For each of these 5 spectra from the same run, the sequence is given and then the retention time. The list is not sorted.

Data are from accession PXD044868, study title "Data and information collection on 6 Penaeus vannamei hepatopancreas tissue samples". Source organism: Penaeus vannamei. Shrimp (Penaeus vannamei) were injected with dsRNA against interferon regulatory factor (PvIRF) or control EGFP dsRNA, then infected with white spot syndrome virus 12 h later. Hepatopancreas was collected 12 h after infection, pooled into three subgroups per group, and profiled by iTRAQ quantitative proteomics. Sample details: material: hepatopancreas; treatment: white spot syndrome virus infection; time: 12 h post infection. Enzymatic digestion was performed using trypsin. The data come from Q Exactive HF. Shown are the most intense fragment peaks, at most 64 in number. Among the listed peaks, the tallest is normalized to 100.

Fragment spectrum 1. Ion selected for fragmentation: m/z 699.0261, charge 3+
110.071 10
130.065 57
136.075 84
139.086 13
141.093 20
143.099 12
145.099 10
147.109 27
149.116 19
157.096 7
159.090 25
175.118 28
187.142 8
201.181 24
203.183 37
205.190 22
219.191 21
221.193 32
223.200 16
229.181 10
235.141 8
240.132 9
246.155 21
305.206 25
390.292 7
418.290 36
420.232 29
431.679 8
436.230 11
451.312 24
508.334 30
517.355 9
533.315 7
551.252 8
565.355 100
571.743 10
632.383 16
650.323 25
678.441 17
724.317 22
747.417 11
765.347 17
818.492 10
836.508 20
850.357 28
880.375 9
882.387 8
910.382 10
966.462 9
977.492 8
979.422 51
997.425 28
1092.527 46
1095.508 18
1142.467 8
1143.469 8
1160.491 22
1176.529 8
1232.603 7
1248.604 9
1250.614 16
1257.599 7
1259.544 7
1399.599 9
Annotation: 136.075 [immonium Y] | 159.090 [immonium W] | 246.155 [y2-NH3++] | 420.232 [b1+] | 451.312 [y1+] | 508.334 [y2+] | 565.355 [y3+] | 678.441 [y4+] | 724.317 [b4+] | 818.492 [y6-H2O+] | 836.508 [y6+] | 910.382 [b5+] | 979.422 [b6-H2O+] | 997.425 [b6+] | 1142.467 [b7-H2O+] | 1143.469 [b7-H2O+ M+1] | 1160.491 [b7+] | 1259.544 [b8+] | 1399.599 [b10-H2O+]
Match: (+304.21)-DSGC(+57.02)WSYVGTIGGK(+304.21) - confident
Retention time: 40.3 min

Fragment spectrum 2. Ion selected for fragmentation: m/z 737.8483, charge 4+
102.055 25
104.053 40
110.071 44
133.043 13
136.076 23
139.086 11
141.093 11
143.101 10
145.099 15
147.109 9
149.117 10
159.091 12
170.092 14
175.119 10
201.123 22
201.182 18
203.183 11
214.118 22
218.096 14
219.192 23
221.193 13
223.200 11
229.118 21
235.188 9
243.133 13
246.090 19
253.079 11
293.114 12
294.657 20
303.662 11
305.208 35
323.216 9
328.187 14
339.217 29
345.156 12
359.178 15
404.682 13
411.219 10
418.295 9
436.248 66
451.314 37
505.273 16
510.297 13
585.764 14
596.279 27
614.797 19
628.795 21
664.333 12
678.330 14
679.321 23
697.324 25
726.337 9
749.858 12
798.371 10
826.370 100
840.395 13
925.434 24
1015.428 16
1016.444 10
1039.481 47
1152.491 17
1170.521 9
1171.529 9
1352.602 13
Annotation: 102.055 [immonium E] | 104.053 [immonium M] | 110.071 [immonium H] | 133.043 [immonium C(cam)] | 136.076 [immonium Y] | 201.123 [int(VT)] | 214.118 [int(VN)] | 218.096 [int(NM-CO)] | 229.118 [int(EV)] | 243.133 [int(IE)] | 246.090 [int(NM)] | 293.114 [y2-H2O+] | 328.187 [int(VDL)] | 345.156 [int(VNM)] | 436.248 [b1+] | 596.279 [b2+] | 679.321 [b3-H2O+] | 697.324 [b3+] | 726.337 [y12++] | 798.371 [a4+] | 826.370 [b4+] | 840.395 [y14++] | 925.434 [b5+] | 1015.428 [y8+] | 1039.481 [b6+] | 1152.491 [y9+] | 1170.521 [b7+] | 1171.529 [b7+ M+1] | 1352.602 [y11+]
Match: (+304.21)-MC(+57.02)TEVNMVDLVTVHHEMGHIEY - confident
Retention time: 50.3 min

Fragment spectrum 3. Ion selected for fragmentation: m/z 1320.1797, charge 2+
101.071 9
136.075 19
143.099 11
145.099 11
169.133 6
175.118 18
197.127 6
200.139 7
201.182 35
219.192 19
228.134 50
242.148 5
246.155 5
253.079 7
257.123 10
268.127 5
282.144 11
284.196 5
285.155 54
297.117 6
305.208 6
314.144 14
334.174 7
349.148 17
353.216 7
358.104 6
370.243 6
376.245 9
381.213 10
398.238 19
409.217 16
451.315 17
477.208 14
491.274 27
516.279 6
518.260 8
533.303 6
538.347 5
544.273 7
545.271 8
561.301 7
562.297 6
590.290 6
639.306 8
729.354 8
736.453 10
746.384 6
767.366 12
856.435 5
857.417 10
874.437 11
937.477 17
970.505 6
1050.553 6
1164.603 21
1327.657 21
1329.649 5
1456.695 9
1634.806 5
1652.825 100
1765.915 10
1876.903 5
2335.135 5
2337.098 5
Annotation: 101.071 [immonium Q] | 136.075 [immonium Y] | 169.133 [int(PV-CO)] | 175.118 [y1+] | 197.127 [int(PV)] | 200.139 [a2+] | 228.134 [b2+] | 242.148 [int(QI)] | 246.155 [y2+] | 257.123 [int(QQ)] | 268.127 [b3-NH3+] | 284.196 [int(LGL)] | 285.155 [b3+] | 314.144 [int(GQQ)] | 334.174 [int(GLY)] | 349.148 [int(YGQ)] | 370.243 [a4+] | 381.213 [b4-NH3+] | 398.238 [b4+] | 409.217 [y3+] | 477.208 [int(YGQQ)] | 533.303 [a5+] | 544.273 [b5-NH3+] | 561.301 [b5+] | 639.306 [y5+] | 729.354 [b7-NH3+] | 746.384 [b7+] | 767.366 [y7+] | 856.435 [b8-H2O+] | 857.417 [b8-NH3+] | 874.437 [b8+] | 937.477 [y9+] | 970.505 [b9-NH3+] | 1050.553 [y10+] | 1164.603 [y12+] | 1327.657 [y13+] | 1456.695 [y14+] | 1634.806 [y16-H2O+] | 1652.825 [y16+] | 1765.915 [y17+]
Match: NLGLYGQQIPVEYGGLGLGATEYAR - confident
Retention time: 53.5 min

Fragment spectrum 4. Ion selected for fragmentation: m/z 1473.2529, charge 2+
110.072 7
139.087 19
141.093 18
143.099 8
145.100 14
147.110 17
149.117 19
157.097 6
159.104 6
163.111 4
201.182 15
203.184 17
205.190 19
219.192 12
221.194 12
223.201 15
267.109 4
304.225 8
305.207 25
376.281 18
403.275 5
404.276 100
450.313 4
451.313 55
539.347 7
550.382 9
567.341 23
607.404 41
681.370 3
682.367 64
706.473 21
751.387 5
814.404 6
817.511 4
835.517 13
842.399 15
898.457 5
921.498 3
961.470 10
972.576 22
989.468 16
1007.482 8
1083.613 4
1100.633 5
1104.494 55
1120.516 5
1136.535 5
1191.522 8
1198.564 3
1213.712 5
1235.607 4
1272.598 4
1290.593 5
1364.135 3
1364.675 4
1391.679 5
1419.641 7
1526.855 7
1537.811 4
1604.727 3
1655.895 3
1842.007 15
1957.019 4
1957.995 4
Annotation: 110.072 [immonium H] | 157.097 [int(VG)] | 267.109 [int(HE)] | 376.281 [a1+] | 404.276 [b1+] | 451.313 [y1+] | 539.347 [a2+] | 550.382 [y2+] | 567.341 [b2+] | 607.404 [y3+] | 682.367 [b3+] | 706.473 [y4+] | 814.404 [a4+] | 817.511 [y5-H2O+] | 835.517 [y5+] | 842.399 [b4+] | 921.498 [y14++] | 961.470 [a5+] | 972.576 [y6+] | 989.468 [b5+] | 1083.613 [y7-NH3+] | 1100.633 [y7+] | 1104.494 [b6+] | 1120.516 [b16++] | 1191.522 [b7+] | 1198.564 [b18++] | 1213.712 [y8+] | 1272.598 [b8-H2O+] | 1290.593 [b8+] | 1419.641 [b9+] | 1526.855 [y11+] | 1604.727 [b11+] | 1655.895 [y12+] | 1842.007 [y14+] | 1957.019 [y15+]
Match: (+304.21)-VYDC(+57.02)FN(+0.98)SVEGQQLQHEVGVK(+304.21) - confident
Retention time: 42.4 min

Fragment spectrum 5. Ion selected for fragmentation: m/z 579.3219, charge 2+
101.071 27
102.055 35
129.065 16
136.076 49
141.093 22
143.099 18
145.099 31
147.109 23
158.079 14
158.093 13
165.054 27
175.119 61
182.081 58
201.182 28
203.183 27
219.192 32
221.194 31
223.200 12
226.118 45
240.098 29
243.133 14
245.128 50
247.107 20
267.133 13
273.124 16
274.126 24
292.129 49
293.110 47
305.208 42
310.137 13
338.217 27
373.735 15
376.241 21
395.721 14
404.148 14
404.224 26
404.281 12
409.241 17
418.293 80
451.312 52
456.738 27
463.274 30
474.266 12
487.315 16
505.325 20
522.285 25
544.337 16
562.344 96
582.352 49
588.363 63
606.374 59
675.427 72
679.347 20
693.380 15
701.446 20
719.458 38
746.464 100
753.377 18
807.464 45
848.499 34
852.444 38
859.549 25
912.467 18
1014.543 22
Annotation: 101.071 [immonium Q] | 102.055 [immonium E] | 136.076 [immonium Y] | 182.081 [y1+] | 292.129 [y2-H2O+] | 293.110 [y2-NH3+] | 310.137 [y2+] | 418.293 [b1+] | 487.315 [b2-H2O+] | 505.325 [b2+] | 588.363 [b3-H2O+] | 606.374 [b3+] | 701.446 [b4-H2O+] | 719.458 [b4+] | 848.499 [b5+]
Match: (+304.21)-ISTLEQY - confident
Retention time: 44.5 min